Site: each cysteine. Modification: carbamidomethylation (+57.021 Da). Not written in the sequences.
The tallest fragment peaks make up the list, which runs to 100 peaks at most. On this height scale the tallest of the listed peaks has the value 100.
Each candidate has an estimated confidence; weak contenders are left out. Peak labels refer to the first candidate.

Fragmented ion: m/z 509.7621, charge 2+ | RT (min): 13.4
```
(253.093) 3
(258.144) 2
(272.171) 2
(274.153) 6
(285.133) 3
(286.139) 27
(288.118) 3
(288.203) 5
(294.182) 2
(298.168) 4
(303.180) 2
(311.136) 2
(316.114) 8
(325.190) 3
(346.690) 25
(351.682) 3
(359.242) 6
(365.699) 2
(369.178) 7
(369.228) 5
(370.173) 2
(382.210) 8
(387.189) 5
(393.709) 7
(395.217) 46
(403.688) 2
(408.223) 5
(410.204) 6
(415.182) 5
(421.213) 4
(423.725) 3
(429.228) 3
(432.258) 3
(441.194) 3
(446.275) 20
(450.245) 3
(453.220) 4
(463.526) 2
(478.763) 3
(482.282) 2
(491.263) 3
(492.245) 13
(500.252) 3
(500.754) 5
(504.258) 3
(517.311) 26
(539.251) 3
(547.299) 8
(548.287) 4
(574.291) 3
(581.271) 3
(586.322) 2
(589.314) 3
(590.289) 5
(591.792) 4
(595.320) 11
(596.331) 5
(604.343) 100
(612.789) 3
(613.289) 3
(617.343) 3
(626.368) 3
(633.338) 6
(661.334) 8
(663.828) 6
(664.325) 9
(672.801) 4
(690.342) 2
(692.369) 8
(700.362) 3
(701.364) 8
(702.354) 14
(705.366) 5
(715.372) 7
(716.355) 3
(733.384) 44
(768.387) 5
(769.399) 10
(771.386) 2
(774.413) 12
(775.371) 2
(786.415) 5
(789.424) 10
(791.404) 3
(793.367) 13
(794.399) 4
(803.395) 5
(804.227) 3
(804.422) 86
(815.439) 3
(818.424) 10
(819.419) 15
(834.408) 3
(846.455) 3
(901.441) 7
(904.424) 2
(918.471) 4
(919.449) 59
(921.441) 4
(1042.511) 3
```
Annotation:
258.144: a3+
286.139: b3+
288.118: int AES
288.203: y2+
316.114: int DAE
359.242: y3+
387.189: a4+
393.709: y8-H2O++
415.182: b4+
446.275: y4+
500.754: prec-H2O++
517.311: y5+
604.343: y6+
715.372: y7-H2O+
716.355: y7-NH3+
733.384: y7+
786.415: y8-H2O+
804.422: y8+
901.441: y9-H2O+
919.449: y9+
Assignment: VDAESASALR
Probability correct: 99%
PTMs: none
Monoisotopic mass: 1017.5091 Da
Precursor error: +0.5 ppm
Intensity explained: 49%
Backbone bonds with an ion: 8 of 9
Taxon: Myxococcus xanthus
Measured neutral mass: 1017.510 Da

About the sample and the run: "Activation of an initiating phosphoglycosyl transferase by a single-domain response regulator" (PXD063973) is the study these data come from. Material from Myxococcus xanthus DK 1622 was analysed. Recorded for this sample: strain: DK1622 background; material: cells. Proteolysis was carried out with trypsin. The peptide ions were fragmented by HCD; the mass spectrometer was Orbitrap Exploris 480.